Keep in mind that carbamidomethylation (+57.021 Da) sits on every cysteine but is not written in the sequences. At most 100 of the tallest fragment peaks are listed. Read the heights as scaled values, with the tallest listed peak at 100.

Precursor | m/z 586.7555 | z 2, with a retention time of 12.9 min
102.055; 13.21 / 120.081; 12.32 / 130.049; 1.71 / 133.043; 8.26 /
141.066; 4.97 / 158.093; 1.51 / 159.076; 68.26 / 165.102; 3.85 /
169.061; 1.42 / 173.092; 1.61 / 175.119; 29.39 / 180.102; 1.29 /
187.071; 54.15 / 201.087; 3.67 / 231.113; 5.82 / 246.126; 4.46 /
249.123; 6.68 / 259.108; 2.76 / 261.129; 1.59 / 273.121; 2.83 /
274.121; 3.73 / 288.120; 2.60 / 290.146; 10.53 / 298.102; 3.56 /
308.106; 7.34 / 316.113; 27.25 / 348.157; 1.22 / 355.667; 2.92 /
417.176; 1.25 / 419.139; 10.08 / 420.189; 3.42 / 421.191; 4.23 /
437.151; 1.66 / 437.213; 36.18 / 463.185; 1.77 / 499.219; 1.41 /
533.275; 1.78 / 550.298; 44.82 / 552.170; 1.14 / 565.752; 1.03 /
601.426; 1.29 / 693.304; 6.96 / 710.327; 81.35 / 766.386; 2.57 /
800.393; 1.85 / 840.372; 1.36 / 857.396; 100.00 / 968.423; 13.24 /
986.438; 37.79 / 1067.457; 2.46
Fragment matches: 175.119 -> y(1) +R, 290.146 -> y(2) +D, 437.213 -> y(3) +F, 550.298 -> y(4) +L, 710.327 -> y(5) +C, 355.667 -> y(5)++, 857.396 -> y(6) +F, 986.438 -> y(7) +E, 187.071 -> b(2) +DA, 316.113 -> b(3) +E, 463.185 -> b(4) +F, 158.093 -> y(1)-NH3, 273.121 -> y(2)-NH3, 420.189 -> y(3)-NH3, 533.275 -> y(4)-NH3, 693.304 -> y(5)-NH3, 840.372 -> y(6)-NH3, 968.423 -> y(7)-H2O, 169.061 -> b(2)-H2O, 298.102 -> b(3)-H2O, 159.076 -> a(2), 288.120 -> a(3), 173.092 -> int AE-CO, 201.087 -> int AE, 246.126 -> int CL-CO, 274.121 -> int CL, 308.106 -> int FC, 348.157 -> int AEF, 419.139 -> int EFC-H2O, 421.191 -> int FCL, 437.151 -> int EFC, 102.055 -> imm(E), 120.081 -> imm(F), 133.043 -> imm(C(cam))
Interpretation: DAEFCLFDR - 99%
Modified residues: only the fixed ones
Elemental formula: C51H73N13O17S
Monoisotopic mass: 1171.4968 Da
Error: -0.3 ppm
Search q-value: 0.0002
Neutral mass: 1171.496 Da

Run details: Protein cleavage by trypsin. Spectra from Orbitrap Fusion Lumos.